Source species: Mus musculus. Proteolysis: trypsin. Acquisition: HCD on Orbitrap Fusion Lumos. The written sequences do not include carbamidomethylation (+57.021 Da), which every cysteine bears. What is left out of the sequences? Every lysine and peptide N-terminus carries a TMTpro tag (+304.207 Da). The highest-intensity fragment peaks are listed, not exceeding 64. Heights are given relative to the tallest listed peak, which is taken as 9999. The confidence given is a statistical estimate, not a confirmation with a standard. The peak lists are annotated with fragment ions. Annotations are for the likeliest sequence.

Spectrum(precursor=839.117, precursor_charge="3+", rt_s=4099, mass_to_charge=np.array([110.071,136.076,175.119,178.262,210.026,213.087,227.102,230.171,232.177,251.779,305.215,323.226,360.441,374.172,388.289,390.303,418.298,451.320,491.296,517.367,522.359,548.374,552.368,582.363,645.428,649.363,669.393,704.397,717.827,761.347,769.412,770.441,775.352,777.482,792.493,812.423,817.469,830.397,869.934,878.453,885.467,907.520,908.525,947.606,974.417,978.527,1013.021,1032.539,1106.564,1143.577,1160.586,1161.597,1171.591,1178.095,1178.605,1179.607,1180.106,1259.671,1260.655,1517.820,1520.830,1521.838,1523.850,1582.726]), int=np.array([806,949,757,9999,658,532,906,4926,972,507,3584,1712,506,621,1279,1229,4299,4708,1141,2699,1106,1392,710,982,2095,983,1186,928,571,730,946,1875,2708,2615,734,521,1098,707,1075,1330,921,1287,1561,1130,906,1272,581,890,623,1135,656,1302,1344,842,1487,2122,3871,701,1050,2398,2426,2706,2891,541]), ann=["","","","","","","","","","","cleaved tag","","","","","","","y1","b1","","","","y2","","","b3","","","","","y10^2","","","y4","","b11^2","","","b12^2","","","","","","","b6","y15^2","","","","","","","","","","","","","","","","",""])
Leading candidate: WGTLTDCVVMRDPQTK 90%
Molecular formula: C97[13C]14H181N25[15N]4O32S2; Matched intensity: 18%; Order not fixed by the main ion series: G2-T3, L4-D6, C7-R11, P13-Q14
Likely interfering peptide: LVQFDTSMK (2+), giving b2 517.367, y2 582.363, b3 645.428, y3 669.393, y4 770.441, b4 792.493, y5 885.467, b5 907.520, y6 1032.539, y8 1259.671